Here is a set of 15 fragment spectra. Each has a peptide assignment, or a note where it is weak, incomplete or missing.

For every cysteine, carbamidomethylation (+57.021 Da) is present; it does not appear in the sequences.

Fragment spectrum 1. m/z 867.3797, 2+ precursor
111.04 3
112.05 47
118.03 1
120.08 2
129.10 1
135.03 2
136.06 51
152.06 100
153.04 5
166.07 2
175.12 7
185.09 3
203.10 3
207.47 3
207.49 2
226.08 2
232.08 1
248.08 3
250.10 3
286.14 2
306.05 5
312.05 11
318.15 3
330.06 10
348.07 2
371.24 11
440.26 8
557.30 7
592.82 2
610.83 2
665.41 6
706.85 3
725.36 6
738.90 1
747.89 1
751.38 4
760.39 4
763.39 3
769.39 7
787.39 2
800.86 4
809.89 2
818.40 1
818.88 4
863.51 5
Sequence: TTT[+79.9663]SNTSPTPKS[+79.9663]PVR
Confidence: speculative
Close rivals: TTTSNTS[+79.9663]PTPKS[+79.9663]PVR (speculative); TTTS[+79.9663]NTSPTPKS[+79.9663]PVR (speculative); T[+79.9663]TTSNTSPTPKS[+79.9663]PVR (speculative)
Peak assignments for the leading candidate: 175.12 is y1 | 185.09 is b2-H2O | 203.10 is b2 | 286.14 is b3-H3PO4 | 371.24 is y3 | 440.26 is y4-H3PO4 | 665.41 is y6-H3PO4 | 763.39 is y6 | 818.40 is p-H3PO4++ | 863.51 is y8-H3PO4

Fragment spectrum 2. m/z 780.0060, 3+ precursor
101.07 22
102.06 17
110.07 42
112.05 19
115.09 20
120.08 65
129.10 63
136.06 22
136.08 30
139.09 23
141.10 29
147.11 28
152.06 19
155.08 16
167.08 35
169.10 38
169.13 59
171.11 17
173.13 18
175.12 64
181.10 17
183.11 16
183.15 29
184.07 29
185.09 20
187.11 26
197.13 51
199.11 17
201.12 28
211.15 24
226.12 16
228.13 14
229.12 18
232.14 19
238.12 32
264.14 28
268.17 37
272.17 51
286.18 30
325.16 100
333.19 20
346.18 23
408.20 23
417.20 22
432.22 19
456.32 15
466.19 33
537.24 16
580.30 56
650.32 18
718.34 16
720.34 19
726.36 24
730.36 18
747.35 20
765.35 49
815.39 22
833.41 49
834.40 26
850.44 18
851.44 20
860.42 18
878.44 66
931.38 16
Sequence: LDLDGHNLPPS[+79.9663]PAPSS[+79.9663]PHNGR
Confidence: fair
Close rivals: LDLDGHNLPPS[+79.9663]PAPS[+79.9663]SPHNGR (speculative)
Peak assignments for the leading candidate: 110.07 is imm H | 175.12 is y1 | 201.12 is a2 | 229.12 is b2 | 232.14 is y2 | 325.16 is y6-H3PO4++ | 346.18 is y3 | 417.20 is y8-H3PO4++ | 466.19 is y8++ | 580.30 is y5 | 747.35 is p-H3PO4+++ | 765.35 is b7 | 833.41 is y8-H3PO4 | 860.42 is b8-H2O | 878.44 is b8 | 931.38 is y8

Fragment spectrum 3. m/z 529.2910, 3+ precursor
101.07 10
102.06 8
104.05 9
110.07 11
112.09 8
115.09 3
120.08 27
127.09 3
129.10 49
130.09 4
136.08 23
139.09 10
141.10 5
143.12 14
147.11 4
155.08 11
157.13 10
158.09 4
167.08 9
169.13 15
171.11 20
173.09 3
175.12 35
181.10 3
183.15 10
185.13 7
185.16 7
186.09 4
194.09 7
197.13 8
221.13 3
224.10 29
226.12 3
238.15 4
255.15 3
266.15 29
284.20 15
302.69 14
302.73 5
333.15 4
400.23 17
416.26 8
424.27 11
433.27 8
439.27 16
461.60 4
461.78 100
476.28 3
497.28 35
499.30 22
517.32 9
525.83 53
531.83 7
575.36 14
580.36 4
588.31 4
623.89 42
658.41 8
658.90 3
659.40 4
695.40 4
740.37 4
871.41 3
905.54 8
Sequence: ATS[+79.9663]PVKPIGRPGLGR
Confidence: firm
Close rivals: -
Peak assignments: 112.09 is imm R-NH3 | 155.08 is b2-H2O | 158.09 is y1-NH3 | 173.09 is b2 | 175.12 is y1 | 416.26 is y12+++ | 424.27 is int. PIGR | 461.78 is y9++ | 499.30 is y5 | 517.32 is y10-NH3++ | 525.83 is y10++ | 575.36 is y11++ | 623.89 is y12++ | 695.40 is y7-NH3 | 905.54 is y9-NH3

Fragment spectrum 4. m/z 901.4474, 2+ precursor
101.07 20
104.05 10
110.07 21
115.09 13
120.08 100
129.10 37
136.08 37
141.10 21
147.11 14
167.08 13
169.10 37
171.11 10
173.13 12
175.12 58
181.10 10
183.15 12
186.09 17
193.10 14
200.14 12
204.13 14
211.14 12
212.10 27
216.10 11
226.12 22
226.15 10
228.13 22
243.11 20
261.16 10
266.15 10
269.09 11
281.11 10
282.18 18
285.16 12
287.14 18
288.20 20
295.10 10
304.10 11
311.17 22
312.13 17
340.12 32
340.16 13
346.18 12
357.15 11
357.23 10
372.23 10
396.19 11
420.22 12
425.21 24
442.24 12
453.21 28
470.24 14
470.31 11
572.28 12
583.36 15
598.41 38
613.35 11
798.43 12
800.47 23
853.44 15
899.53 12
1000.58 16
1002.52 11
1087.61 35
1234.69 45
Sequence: GGAGNIFSTVSDKLS[+79.9663]IR
Confidence: firm
Close rivals: -
Peak assignments: 120.08 is imm F | 175.12 is y1 | 186.09 is b3 | 200.14 is int. NI-CO | 228.13 is int. NI | 243.11 is b4 | 261.16 is int. IF | 285.16 is int. GNI | 288.20 is y2 | 340.12 is b5-NH3 | 357.15 is b5 | 357.23 is y3-H3PO4 | 442.24 is a6 | 453.21 is b6-NH3 | 470.24 is b6 | 470.31 is y4-H3PO4 | 598.41 is y5-H3PO4 | 800.47 is y7-H3PO4 | 899.53 is y8-H3PO4 | 1000.58 is y9-H3PO4 | 1087.61 is y10-H3PO4 | 1234.69 is y11-H3PO4

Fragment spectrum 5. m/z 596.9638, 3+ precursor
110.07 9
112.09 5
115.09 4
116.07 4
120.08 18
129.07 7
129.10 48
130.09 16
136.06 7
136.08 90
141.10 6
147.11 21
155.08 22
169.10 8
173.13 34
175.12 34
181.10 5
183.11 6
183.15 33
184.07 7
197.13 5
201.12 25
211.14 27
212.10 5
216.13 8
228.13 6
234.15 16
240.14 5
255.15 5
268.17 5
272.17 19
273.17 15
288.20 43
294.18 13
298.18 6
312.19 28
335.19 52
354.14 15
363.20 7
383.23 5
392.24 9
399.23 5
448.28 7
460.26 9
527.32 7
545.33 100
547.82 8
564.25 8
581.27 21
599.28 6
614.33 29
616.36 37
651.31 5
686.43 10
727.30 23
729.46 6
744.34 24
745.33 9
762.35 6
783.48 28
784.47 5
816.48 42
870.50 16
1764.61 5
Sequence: SS[+79.9663]TNLNYLSLAPLTSK
Confidence: tentative
Close rivals: S[+79.9663]STNLNYLSLAPLTSK (speculative); SST[+79.9663]NLNYLSLAPLTSK (speculative)
Peak assignments for the leading candidate: 129.10 is y1-H2O | 130.09 is y1-NH3 | 136.08 is imm Y | 147.11 is y1 | 216.13 is y2-H2O | 234.15 is y2 | 273.17 is y5++ | 294.18 is int. PLT-H2O | 312.19 is int. PLT | 335.19 is y3 | 383.23 is int. APLT | 399.23 is int. PLTS | 448.28 is y4 | 527.32 is y5-H2O | 545.33 is y5 | 599.28 is b6-H3PO4 | 616.36 is y6 | 729.46 is y7 | 762.35 is b7-H3PO4 | 816.48 is y8

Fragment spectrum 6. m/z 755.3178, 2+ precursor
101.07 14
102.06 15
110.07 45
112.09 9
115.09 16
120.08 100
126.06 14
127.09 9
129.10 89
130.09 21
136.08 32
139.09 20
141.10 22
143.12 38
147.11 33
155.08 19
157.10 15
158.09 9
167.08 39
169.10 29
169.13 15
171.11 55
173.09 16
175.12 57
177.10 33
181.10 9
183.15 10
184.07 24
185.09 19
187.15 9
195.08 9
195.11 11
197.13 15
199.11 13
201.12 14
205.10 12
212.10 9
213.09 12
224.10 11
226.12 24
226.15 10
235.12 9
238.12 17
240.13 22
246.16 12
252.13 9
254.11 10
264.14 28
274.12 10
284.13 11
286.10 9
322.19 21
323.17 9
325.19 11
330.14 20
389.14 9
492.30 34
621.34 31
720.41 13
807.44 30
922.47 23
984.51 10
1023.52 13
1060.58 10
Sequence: GFS[+79.9663]DTDSVEGIFR
Confidence: firm
Close rivals: -
Peak assignments: 102.06 is imm E | 112.09 is imm R-NH3 | 120.08 is imm F | 158.09 is y1-NH3 | 175.12 is y1 | 177.10 is a2 | 205.10 is b2 | 274.12 is b3-H3PO4 | 322.19 is y2 | 389.14 is b4-H3PO4 | 492.30 is y4 | 621.34 is y5 | 720.41 is y6 | 807.44 is y7 | 922.47 is y8 | 1023.52 is y9

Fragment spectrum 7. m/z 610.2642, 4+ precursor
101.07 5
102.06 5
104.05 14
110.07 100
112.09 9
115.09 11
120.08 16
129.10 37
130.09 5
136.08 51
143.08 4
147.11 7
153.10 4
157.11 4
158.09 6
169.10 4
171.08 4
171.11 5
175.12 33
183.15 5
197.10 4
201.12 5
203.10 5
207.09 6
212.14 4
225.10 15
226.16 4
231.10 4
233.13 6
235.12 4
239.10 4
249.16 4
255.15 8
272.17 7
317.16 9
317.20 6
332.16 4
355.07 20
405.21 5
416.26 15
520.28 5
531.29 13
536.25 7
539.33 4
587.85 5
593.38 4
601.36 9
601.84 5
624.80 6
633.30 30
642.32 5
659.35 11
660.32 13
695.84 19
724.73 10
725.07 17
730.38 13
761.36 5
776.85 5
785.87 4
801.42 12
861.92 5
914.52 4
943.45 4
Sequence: HSTEYGLTRPGS[+79.9663]GMGGHPMTER
Confidence: tentative
Close rivals: HSTEYGLT[+79.9663]RPGSGMGGHPMTER (speculative); HSTEY[+79.9663]GLTRPGSGMGGHPMTER (speculative)
Peak assignments for the leading candidate: 102.06 is imm E | 104.05 is imm M | 110.07 is imm H | 112.09 is imm R-NH3 | 136.08 is imm Y | 157.11 is y1-H2O | 158.09 is y1-NH3 | 171.11 is int. GL | 175.12 is y1 | 197.10 is a2 | 203.10 is int. TE-CO | 207.09 is b2-H2O | 225.10 is b2 | 231.10 is int. TE | 235.12 is int. HP | 317.16 is y5++ | 405.21 is y3 | 536.25 is y4 | 633.30 is y5 | 776.85 is y15-H3PO4++ | 861.92 is y17-H3PO4++ | 943.45 is y18-H3PO4++

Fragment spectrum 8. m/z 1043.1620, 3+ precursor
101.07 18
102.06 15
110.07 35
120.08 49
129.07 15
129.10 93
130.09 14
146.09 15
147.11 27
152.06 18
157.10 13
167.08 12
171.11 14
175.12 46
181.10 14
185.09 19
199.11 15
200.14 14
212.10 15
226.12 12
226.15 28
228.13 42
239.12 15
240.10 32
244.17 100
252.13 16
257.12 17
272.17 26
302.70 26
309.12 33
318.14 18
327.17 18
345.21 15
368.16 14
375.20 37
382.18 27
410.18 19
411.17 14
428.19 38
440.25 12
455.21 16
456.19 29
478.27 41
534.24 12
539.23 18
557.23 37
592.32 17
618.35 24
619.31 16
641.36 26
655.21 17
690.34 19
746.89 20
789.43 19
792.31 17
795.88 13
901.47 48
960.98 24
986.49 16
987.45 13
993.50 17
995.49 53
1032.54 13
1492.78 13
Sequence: QQSFT[+79.9663]PTAGIELAIPSRPAT[+79.9663]PADATTTPK
Confidence: speculative
Close rivals: QQSFT[+79.9663]PTAGIELAIPS[+79.9663]RPATPADATTTPK (speculative); QQS[+79.9663]FTPTAGIELAIPSRPAT[+79.9663]PADATTTPK (speculative); QQS[+79.9663]FTPTAGIELAIPS[+79.9663]RPATPADATTTPK (speculative)
Peak assignments for the leading candidate: 101.07 is a1 | 102.06 is imm E | 120.08 is imm F | 129.10 is y1-H2O | 130.09 is y1-NH3 | 147.11 is y1 | 226.15 is y2-H2O | 239.12 is b2-H2O | 240.10 is b2-NH3 | 244.17 is y2 | 257.12 is b2 | 327.17 is int. PTAG | 345.21 is y3 | 440.25 is int. PTAGI | 618.35 is y6 | 655.21 is b5-NH3 | 746.89 is y15-H3PO4++ | 795.88 is y15++ | 901.47 is y9 | 1492.78 is y15-H3PO4

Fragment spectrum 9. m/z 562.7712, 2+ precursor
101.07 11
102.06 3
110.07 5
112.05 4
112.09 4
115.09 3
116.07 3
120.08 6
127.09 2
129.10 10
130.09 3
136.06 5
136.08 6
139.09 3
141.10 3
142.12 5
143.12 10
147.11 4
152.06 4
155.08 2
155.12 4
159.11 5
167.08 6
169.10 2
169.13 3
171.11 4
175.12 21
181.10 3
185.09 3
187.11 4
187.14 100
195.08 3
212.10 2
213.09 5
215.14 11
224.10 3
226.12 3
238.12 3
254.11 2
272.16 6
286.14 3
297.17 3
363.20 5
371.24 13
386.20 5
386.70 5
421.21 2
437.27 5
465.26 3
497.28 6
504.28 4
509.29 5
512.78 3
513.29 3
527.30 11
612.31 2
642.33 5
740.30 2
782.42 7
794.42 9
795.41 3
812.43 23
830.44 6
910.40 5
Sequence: TIGLDSS[+79.9663]PVR
Confidence: fair
Close rivals: TIGLDS[+79.9663]SPVR (speculative)
Peak assignments for the leading candidate: 112.09 is imm R-NH3 | 143.12 is int. IG-CO | 171.11 is int. IG | 175.12 is y1 | 187.14 is a2 | 215.14 is b2 | 272.16 is b3 | 286.14 is int. GLD | 371.24 is y3 | 527.30 is y5-H3PO4 | 642.33 is y6-H3PO4 | 740.30 is y6 | 812.43 is y8-H3PO4 | 910.40 is y8

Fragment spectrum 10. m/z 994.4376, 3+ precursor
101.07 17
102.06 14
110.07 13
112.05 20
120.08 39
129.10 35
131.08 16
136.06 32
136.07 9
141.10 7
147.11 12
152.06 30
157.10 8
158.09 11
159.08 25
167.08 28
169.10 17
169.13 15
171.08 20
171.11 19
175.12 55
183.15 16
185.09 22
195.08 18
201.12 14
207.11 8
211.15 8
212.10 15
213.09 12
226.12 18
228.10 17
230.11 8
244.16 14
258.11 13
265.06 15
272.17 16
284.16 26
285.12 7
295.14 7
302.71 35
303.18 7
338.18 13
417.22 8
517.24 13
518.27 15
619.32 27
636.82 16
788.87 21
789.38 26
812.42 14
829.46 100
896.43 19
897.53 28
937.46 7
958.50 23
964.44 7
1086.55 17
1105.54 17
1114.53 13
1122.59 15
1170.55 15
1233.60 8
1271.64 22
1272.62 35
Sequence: none found

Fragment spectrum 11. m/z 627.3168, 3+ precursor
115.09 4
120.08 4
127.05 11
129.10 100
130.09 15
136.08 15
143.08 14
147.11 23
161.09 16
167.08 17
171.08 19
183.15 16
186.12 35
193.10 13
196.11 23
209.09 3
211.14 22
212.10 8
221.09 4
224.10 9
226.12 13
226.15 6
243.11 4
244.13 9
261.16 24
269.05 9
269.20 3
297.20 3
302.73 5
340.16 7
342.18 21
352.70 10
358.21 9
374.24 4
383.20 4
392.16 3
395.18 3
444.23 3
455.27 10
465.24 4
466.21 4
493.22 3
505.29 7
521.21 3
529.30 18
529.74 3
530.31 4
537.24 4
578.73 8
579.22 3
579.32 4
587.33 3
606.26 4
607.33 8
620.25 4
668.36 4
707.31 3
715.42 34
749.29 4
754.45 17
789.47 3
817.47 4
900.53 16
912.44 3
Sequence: TS[+79.9663]PNQASTIGKPLMINK
Confidence: fair
Close rivals: T[+79.9663]SPNQASTIGKPLMINK (speculative)
Peak assignments for the leading candidate: 129.10 is y1-H2O | 130.09 is y1-NH3 | 147.11 is y1 | 171.08 is b2-H3PO4 | 244.13 is y2-NH3 | 261.16 is y2 | 269.05 is b2 | 340.16 is int. PNQ | 342.18 is int. PLM | 358.21 is y6++ | 374.24 is y3 | 455.27 is int. PLMI | 505.29 is y4 | 715.42 is y6 | 900.53 is y8

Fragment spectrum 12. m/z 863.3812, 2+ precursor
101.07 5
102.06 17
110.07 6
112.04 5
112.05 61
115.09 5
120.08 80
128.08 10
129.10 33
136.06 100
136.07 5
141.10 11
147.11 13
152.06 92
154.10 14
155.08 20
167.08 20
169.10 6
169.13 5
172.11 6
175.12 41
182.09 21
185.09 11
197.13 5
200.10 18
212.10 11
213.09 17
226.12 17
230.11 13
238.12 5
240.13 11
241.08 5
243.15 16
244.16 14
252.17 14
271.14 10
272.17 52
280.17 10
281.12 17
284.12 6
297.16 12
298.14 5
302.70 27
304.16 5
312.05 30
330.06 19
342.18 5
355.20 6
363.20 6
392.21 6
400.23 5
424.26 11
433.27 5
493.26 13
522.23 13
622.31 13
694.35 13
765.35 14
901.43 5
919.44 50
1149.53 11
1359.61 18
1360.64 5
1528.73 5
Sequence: QAPS[+79.9663]ITEPAEETTGSK
Confidence: good
Close rivals: -
Peak assignments: 101.07 is a1 | 102.06 is imm E | 129.10 is y1-H2O | 147.11 is y1 | 172.11 is a2 | 182.09 is b2-H2O | 200.10 is b2 | 297.16 is b3 | 392.21 is y4 | 493.26 is y5 | 622.31 is y6 | 901.43 is y9-H2O | 919.44 is y9 | 1149.53 is y11

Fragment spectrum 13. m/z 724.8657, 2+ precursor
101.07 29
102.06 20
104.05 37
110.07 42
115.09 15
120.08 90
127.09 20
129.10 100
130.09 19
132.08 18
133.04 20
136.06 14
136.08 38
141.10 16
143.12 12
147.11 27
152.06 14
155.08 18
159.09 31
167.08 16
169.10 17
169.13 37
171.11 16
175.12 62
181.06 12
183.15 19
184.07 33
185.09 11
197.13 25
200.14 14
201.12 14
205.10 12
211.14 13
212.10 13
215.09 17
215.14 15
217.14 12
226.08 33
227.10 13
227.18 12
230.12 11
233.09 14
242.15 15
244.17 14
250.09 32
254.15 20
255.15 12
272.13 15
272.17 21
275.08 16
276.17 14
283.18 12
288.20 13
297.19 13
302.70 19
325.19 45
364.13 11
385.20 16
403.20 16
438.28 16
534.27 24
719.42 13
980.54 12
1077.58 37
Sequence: ENQPGGFGFQVLR
Confidence: good
Close rivals: -
Peak assignments: 101.07 is imm Q | 102.06 is a1 | 120.08 is imm F | 175.12 is y1 | 226.08 is b2-H2O | 288.20 is y2 | 719.42 is y6 | 980.54 is y9 | 1077.58 is y10

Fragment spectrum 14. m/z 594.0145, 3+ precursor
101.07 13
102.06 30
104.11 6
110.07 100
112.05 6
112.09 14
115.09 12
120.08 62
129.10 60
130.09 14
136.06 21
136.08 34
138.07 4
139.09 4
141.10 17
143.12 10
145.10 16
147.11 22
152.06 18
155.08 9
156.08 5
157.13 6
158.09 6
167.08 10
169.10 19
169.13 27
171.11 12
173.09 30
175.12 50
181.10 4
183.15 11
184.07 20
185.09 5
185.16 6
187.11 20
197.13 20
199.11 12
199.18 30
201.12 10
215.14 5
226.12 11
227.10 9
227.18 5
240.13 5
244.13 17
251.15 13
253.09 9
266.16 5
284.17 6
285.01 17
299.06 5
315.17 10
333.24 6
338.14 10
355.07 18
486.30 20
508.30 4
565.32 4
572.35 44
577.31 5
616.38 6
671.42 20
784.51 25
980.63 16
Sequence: TAAAITAEAPVLVGNLLR
Confidence: good
Close rivals: -
Peak assignments: 102.06 is imm E | 112.09 is imm R-NH3 | 145.10 is a2 | 155.08 is b2-H2O | 158.09 is y1-NH3 | 173.09 is b2 | 175.12 is y1 | 226.12 is b3-H2O | 244.13 is b3 | 315.17 is b4 | 572.35 is y5 | 671.42 is y6 | 784.51 is y7 | 980.63 is y9

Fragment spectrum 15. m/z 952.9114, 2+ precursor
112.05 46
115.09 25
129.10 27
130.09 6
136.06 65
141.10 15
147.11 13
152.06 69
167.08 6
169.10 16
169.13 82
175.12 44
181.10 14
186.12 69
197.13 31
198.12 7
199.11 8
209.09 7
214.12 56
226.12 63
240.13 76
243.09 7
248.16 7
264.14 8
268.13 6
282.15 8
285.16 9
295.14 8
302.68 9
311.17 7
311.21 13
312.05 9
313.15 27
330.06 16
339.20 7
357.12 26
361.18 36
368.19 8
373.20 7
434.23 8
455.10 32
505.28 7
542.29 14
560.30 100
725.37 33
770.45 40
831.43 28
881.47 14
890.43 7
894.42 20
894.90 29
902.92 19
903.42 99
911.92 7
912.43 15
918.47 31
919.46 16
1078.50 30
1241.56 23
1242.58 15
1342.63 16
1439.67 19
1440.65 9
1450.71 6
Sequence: NVAT[+79.9663]PTYCSPTQASTAR
Confidence: firm
Close rivals: -
Peak assignments: 175.12 is y1 | 186.12 is a2 | 214.12 is b2 | 268.13 is b3-NH3 | 285.16 is b3 | 368.19 is b4-H3PO4 | 434.23 is y4 | 505.28 is y5 | 831.43 is y8 | 918.47 is y9 | 1078.50 is y10 | 1241.56 is y11 | 1439.67 is y13

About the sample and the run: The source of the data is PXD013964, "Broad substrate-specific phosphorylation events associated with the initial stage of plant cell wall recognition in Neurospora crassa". organism=Neurospora crassa. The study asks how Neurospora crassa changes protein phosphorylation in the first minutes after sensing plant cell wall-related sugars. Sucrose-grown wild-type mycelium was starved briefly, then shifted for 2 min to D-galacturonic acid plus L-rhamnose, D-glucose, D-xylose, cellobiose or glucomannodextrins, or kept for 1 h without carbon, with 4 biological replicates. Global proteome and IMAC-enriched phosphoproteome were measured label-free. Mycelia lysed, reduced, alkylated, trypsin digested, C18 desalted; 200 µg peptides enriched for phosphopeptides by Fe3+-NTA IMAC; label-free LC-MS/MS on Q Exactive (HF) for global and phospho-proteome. Peptides were generated by digestion with trypsin.